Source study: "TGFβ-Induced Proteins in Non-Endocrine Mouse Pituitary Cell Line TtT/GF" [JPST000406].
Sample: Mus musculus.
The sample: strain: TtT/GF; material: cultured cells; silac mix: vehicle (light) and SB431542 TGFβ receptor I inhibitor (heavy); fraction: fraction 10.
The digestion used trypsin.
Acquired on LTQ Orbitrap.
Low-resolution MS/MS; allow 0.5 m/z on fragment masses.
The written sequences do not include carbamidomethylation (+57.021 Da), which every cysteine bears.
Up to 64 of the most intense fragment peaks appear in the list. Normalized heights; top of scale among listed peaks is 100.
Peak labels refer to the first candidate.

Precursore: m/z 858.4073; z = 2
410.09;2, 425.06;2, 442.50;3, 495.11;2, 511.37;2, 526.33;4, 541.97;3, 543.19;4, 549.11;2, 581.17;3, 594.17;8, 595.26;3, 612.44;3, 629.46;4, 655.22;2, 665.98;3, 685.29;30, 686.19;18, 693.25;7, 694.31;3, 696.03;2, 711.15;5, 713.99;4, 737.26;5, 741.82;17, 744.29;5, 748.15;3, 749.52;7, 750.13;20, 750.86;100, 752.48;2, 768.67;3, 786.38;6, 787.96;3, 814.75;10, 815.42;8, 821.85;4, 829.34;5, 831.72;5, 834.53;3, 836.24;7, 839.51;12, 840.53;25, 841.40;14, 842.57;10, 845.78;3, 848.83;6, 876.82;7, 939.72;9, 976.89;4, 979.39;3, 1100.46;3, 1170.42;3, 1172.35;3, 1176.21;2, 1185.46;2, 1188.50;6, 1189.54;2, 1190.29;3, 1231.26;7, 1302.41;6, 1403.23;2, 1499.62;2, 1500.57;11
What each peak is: y4 425.06, y5 +T 526.33, y6 +E 655.22, y7 +M 786.38, y10 +NSI 1100.46, y12 +AM 1302.41, y14 +PT 1500.57, y14++ 750.86, y15++ +Q 814.75, b11 1190.29, y14-H2O++ 741.82, b11-H2O 1172.35
Rank 1: SQPTAMNSIMETGNTK[Label:13C(6)] - 99%
Modified residues: a heavy SILAC label on K16; Molecular formula: C62[13C]6H116N20O27S2; Precursor error: +2.3 ppm; Backbone bonds with an ion: 8 of 15; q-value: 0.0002; Source protein: Pleiotropic regulator 1 (Plrg1, Q922V4); Residues whose order the peaks leave open: P3-T4, A5-M6, N7-I9, G13-K16